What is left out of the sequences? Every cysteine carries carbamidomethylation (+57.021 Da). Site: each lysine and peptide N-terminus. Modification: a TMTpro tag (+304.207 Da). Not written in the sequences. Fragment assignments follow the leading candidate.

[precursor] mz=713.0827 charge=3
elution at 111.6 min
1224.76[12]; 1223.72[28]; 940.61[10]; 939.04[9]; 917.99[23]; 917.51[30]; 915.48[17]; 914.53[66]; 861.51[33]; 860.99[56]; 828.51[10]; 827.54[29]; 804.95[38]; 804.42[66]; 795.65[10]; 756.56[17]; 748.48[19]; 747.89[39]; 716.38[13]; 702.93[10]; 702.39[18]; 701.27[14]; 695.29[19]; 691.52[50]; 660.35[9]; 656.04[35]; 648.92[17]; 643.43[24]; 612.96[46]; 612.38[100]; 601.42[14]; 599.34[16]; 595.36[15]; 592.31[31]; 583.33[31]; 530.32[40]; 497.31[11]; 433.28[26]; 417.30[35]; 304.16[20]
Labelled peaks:
304.16 → y2
417.30 → y3
433.28 → b1
530.32 → y4 or b2
583.33 → b3-18
599.34 → b8(2+)
601.42 → b3
612.38 → y10(2+)
643.43 → y5
656.04 → b9(2+)
691.52 → b10(2+)
702.39 → y12-18(2+)
716.38 → b4
747.89 → b11(2+)
756.56 → y6
795.65 → b12-18(2+) or y14-18(2+)
804.42 → y14(2+) or b12(2+)
827.54 → y7
828.51 → y7 iso1
860.99 → b13(2+)
914.53 → b6
915.48 → b6 iso1
917.51 → b14(2+)
940.61 → y8
1223.72 → y10
1224.76 → y10 iso1
Candidate: QPADPTPWLALLLLER
Assignment confidence: 0.99
Modifications: only the fixed ones
Precursor mass error: -0.2 ppm
Explained intensity: 73%
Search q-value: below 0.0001
Species: Streptomyces formicae

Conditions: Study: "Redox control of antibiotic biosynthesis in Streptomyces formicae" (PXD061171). The analysed material came from Streptomyces formicae. Sample conditions: material: whole-cell biomass; medium: SFM agar; time: 5 days growth. Proteolytic enzyme: trypsin. Instrument: Orbitrap Eclipse; fragmentation: CID. Fragment m/z values are accurate only to about 0.5.